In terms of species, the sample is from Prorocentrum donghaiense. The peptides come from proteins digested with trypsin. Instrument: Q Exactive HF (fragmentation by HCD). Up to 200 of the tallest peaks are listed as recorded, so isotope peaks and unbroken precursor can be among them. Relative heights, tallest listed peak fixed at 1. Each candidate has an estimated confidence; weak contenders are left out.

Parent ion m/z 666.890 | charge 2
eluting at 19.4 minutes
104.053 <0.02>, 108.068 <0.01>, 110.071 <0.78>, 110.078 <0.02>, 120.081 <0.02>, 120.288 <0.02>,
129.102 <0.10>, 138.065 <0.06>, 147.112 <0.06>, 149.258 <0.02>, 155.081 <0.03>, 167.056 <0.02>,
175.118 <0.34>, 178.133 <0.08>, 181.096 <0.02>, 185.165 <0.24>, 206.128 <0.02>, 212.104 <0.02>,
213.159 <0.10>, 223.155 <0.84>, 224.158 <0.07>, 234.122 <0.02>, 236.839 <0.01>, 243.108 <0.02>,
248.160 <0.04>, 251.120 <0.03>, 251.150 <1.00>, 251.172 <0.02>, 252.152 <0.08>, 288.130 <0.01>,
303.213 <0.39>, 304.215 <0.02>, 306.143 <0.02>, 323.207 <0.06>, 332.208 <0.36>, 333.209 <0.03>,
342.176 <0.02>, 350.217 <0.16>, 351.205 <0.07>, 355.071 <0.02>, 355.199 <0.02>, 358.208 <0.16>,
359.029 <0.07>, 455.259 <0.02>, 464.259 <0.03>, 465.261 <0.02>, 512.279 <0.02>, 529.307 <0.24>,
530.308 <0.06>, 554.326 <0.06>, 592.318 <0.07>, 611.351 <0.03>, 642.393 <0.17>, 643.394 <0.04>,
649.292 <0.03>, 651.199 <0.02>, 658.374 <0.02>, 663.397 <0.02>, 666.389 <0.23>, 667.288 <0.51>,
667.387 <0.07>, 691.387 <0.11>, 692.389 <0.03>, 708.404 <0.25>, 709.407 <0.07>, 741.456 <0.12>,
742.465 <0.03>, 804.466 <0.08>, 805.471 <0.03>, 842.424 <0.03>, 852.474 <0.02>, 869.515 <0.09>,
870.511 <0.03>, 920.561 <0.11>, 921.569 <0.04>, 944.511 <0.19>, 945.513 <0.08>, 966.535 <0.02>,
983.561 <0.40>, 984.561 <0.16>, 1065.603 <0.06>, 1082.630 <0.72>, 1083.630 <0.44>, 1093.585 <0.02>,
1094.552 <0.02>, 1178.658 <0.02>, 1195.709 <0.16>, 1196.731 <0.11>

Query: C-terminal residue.
R, arginine.

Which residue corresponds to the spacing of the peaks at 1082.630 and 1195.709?
Here the gap is 113.079, a match for leucine or isoleucine (L/I) with its residue mass of 113.084.

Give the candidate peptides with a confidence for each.
1) HLVNQVLPEKR: 99%

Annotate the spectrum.
110.071,Imm-H
175.118,y1
185.165,int LV-28
213.159,int LV
223.155,a2
224.158,a2 M+1
243.108,int NQ
251.150,b2
252.152,b2 M+1
303.213,y2
304.215,y2 M+1
332.208,b3-18
333.209,b3-18 M+1
342.176,int VNQ
350.217,b3
355.199,int PEK
455.259,int LVNQ
464.259,b4
465.261,b4 M+1
512.279,y4-17
529.307,y4
530.308,y4 M+1
592.318,b5
642.393,y5
643.394,y5 M+1
658.374,precursor-17(2+)
691.387,b6
692.389,b6 M+1
741.456,y6
742.465,y6 M+1
804.466,b7
805.471,b7 M+1
869.515,y7
870.511,y7 M+1
966.535,y8-17
983.561,y8
984.561,y8 M+1
1065.603,y9-17
1082.630,y9
1083.630,y9 M+1
1195.709,y10

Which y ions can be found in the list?
y1, y2, y4, y5, y6, y7, y8, y9 and y10.

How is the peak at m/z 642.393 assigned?
m/z 642.393 is due to y5, that is, the last 5 residues (LPEKR), charge 1+.

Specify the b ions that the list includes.
b2, b3, b4, b5, b6 and b7.

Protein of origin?
EF-hand domain-containing protein (PCOR1329_LOCUS49542, A0ABN9ULA0, Prorocentrum cordatum), residues 74 to 84 (other genes whose proteins hold it: 1).